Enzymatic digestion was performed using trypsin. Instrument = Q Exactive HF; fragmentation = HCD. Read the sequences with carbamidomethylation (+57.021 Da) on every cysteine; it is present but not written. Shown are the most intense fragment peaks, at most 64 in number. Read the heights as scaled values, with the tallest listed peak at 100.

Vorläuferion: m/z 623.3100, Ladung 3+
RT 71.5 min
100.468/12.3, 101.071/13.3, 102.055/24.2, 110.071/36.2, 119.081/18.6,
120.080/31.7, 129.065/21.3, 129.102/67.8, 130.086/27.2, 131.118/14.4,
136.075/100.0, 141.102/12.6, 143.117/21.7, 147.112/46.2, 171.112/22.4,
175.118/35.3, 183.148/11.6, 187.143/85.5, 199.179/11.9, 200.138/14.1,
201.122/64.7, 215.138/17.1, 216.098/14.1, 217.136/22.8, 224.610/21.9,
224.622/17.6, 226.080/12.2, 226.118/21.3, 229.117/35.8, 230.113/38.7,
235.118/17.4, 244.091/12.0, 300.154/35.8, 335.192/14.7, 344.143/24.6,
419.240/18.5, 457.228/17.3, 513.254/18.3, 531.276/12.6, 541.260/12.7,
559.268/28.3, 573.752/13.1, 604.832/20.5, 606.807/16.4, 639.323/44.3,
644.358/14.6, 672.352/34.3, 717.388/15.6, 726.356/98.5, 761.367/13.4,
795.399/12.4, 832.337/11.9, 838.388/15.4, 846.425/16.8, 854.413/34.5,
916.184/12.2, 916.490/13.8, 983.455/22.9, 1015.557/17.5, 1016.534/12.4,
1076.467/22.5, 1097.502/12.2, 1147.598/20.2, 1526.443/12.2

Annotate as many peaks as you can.
101.071 is imm. Q; 102.055 is imm. E; 136.075 is imm. Y; 175.118 is y1; 344.143 is int. DEV; 419.240 is y3; 457.228 is int. DEVI; 513.254 is y13+++; 531.276 is a5; 541.260 is b5-H2O; 559.268 is b5; 639.323 is y5; 644.358 is a6; 672.352 is b6; 726.356 is y6; 854.413 is y7; 983.455 is y8; 1097.502 is y9

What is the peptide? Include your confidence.
SKDEVIVNEQSGYLMR
Match probability: 0.99